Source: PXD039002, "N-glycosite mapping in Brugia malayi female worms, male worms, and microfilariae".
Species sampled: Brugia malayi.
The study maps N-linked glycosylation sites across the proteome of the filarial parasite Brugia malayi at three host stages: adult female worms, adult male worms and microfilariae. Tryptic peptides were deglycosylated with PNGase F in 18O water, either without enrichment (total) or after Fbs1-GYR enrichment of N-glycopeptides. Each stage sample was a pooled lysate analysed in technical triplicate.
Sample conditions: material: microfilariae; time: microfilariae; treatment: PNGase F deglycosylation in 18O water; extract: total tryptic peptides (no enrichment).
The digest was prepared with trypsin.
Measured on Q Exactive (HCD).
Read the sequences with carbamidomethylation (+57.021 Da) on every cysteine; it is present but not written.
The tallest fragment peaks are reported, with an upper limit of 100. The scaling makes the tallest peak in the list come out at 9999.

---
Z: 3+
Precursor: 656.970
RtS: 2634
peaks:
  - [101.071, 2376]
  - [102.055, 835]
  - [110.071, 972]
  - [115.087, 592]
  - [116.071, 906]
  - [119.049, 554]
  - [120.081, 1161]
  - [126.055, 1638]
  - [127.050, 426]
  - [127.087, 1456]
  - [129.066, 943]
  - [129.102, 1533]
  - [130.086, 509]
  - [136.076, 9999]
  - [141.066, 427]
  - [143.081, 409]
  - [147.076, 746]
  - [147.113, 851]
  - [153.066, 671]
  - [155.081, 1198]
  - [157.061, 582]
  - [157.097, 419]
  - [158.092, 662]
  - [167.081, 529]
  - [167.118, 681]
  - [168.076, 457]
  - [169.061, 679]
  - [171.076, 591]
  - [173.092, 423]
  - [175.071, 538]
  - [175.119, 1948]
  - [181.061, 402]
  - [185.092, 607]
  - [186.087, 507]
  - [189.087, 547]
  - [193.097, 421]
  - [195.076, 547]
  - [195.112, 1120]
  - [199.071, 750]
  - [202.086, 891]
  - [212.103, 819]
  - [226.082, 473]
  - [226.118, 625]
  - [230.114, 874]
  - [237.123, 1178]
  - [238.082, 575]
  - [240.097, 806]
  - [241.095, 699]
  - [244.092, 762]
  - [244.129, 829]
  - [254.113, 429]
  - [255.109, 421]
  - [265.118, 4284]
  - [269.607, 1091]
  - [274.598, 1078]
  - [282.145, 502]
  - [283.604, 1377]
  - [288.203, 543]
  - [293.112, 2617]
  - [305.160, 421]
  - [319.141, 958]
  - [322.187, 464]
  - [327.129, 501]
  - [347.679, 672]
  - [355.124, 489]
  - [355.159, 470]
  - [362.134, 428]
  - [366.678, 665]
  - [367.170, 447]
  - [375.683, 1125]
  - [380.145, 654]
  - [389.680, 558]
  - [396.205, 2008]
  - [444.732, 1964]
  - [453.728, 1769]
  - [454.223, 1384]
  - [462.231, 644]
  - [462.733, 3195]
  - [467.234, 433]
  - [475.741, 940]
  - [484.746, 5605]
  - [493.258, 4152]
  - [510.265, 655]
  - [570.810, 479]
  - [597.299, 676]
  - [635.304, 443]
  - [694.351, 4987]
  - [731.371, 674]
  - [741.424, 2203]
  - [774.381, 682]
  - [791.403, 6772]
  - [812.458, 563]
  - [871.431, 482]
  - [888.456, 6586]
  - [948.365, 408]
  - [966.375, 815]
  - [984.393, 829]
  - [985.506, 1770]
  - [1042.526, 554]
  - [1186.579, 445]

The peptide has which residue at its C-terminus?
R = arginine.

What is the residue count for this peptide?
The peptide has 19 residues.

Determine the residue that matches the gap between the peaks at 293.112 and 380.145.
A gap of 87.033 fits serine (S), residue mass 87.032.

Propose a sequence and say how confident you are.
YESSSTQGSGPPPPSSTFR
Confidence: 99%

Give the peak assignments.
- 101.071: immonium Q
- 102.055: immonium E
- 120.081: immonium F
- 127.087: int. GP-28
- 136.076: immonium Y
- 147.076: int. SS-28
- 155.081: int. GP
- 157.061: int. SS-18
- 157.097: int. PS-28
- 158.092: y(1)-17
- 167.081: int. PS-18
- 167.118: int. PP-28
- 171.076: int. ST-18
- 175.071: int. SS
- 175.119: y(1)
- 185.092: int. PS
- 186.087: int. QG
- 189.087: int. ST
- 195.112: int. PP
- 212.103: int. TQ-18
- 230.114: int. TQ
- 265.118: a(2)
- 282.145: int. PPS
- 293.112: b(2)
- 305.160: y(2)-17
- 322.187: y(2)
- 347.679: y(6)(2+)
- 362.134: b(3)-18
- 380.145: b(3)
- 396.205: y(7)(2+)
- 444.732: y(8)(2+)
- 484.746: y(9)-17(2+)
- 493.258: y(9)(2+)
- 510.265: y(4)
- 597.299: y(5)
- 694.351: y(6)
- 774.381: y(7)-17
- 791.403: y(7)
- 871.431: y(8)-17
- 888.456: y(8)
- 966.375: b(10)-18
- 984.393: b(10)
- 985.506: y(9)
- 1042.526: y(10)
- 1186.579: y(12)

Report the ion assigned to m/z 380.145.
Identity of m/z 380.145: b(3) - the first 3 residues (YES), charge 1+.